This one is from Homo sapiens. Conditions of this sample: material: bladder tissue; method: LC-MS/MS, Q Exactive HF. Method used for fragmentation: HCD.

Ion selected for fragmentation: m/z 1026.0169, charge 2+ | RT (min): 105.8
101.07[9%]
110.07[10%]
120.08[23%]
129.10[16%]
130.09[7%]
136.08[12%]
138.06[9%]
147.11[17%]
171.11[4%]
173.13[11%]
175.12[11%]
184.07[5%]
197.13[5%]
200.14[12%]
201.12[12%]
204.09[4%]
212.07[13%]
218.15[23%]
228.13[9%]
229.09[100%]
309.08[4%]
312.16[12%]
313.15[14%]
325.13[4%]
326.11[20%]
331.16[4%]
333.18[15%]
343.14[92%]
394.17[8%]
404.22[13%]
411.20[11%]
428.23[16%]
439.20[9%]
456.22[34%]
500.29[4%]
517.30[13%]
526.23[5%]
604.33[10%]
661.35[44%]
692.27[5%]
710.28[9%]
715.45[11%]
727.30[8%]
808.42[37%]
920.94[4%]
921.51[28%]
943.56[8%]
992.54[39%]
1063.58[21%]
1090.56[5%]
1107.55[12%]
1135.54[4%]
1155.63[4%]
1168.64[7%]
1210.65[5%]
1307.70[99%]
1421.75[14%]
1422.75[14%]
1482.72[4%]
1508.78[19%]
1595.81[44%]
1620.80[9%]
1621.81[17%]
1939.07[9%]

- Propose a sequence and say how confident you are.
  1. NNNISSNPFAALFGSLADAK [very strong]

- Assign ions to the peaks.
  * 120.08 = immonium F
* 129.10 = y1-H2O
* 130.09 = y1-NH3
* 147.11 = y1
* 200.14 = y2-H2O
* 201.12 = y2-NH3
* 212.07 = b2-NH3
* 218.15 = y2
* 228.13 = NI internal
* 229.09 = b2
* 325.13 = b3-H2O
* 326.11 = b3-NH3
* 333.18 = y3
* 343.14 = b3
* 404.22 = y4
* 428.23 = a4
* 439.20 = b4-NH3
* 456.22 = b4
* 500.29 = PFAAL internal
* 517.30 = y5
* 526.23 = b5-NH3
* 604.33 = y6
* 661.35 = y7
* 727.30 = b7-NH3
* 808.42 = y8
* 921.51 = y9
* 992.54 = y10
* 1063.58 = y11
* 1210.65 = y12
* 1307.70 = y13
* 1421.75 = y14
* 1422.75 = y14 M+1
* 1508.78 = y15
* 1595.81 = y16

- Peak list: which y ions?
  y1, y2, y3, y4, y5, y6, y7, y8, y9, y10, y11, y12, y13, y14, y15 and y16.

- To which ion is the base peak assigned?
  That peak, m/z 229.09, is b2: the first 2 residues (NN), charge 1+.

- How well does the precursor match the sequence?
  Taking 1026.0133 as the calculated m/z, the error equals +3.5 ppm.

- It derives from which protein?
  Ubiquitin conjugation factor E4 A (UBE4A, Q14139), residues 7 to 26.